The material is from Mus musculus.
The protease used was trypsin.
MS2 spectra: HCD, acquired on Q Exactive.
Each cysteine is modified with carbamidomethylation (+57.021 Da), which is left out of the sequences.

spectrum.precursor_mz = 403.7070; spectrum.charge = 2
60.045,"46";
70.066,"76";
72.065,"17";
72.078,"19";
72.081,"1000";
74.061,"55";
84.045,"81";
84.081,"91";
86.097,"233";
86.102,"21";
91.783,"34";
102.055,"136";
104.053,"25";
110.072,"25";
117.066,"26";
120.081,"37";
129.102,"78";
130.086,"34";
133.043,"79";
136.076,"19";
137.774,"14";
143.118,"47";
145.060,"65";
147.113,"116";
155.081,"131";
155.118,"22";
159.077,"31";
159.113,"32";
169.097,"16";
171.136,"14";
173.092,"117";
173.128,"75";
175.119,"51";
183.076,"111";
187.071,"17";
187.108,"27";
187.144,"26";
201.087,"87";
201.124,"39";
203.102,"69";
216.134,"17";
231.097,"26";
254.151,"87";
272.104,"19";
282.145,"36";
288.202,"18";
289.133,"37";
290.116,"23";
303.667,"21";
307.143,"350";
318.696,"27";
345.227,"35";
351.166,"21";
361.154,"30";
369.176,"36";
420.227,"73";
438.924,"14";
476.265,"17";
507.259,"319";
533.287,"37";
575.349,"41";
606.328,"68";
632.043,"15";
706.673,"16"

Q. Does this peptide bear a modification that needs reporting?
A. No.

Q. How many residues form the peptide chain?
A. Number of residues: 7.

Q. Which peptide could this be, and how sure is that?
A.
* EAVSICK [near certain]

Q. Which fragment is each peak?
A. y1 = 147.113 | y2 = 307.143 | y3 = 420.227 | y4 = 507.259 | y5 = 606.328 | y5^2 = 303.667 | b2 = 201.087 | y1-H2O = 129.102 | y1-NH3 = 130.086 | y2-H2O = 289.133 | y2-NH3 = 290.116 | b2-H2O = 183.076 | b3-H2O = 282.145 | b4-H2O = 369.176 | a1 = 102.055 | a2 = 173.092 | VS-CO internal = 159.113 | VS-H2O internal = 169.097 | SI-CO internal = 173.128 | VS internal = 187.108 | SI internal = 201.124 | SIC internal = 361.154 | Imm-S = 60.045 | Imm-V = 72.081 | Imm-E-H2O = 84.045 | Imm-K-NH3 = 84.081 | Imm-L/I = 86.097 | Imm-C(cam) = 133.043

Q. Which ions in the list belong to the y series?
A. y1, y2, y3, y4 and y5.

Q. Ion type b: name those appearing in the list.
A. b2.